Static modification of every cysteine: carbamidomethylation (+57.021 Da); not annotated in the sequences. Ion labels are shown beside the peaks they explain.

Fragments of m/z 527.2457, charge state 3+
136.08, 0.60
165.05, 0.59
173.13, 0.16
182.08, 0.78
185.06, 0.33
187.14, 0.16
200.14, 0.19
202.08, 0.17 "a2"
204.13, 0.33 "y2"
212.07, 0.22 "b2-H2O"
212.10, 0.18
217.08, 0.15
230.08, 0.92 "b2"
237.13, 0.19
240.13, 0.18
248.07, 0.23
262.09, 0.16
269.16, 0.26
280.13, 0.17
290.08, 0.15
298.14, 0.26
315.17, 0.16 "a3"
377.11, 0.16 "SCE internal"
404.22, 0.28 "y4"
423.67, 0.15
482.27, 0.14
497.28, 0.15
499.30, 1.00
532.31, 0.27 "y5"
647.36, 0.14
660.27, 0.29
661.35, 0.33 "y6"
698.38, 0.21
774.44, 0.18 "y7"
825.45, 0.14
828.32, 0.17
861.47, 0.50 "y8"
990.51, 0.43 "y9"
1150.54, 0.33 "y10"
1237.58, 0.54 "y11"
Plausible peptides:
* DNISCESLEKAEGK | 0.99
Modified residues: only the fixed ones | Precursor error: -2.7 ppm | Intensity explained: 40% | From protein: Protein LSM14 homolog car-1 (car-1, Q9XW17) | Protein positions: 237-250 | Protein's organism: Caenorhabditis elegans | Cleavage: one end was not made by the enzyme

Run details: Organism(s): Caenorhabditis elegans. Recorded for this sample: strain: syp-4::ha(ie29); gfp::cosa-1(meIs8); genotype: HA-tagged SYP-4, GFP-tagged COSA-1; material: meiotic nuclei from germline; time: young adult (48 hours after L1); medium: peptone-enriched nematode growth medium with E. coli OP50; treatment: bait: anti-HA antibody (SYP-4::HA); extract: anti-HA immunoprecipitation, in-gel digestion. The proteins had been digested by chymotrypsin.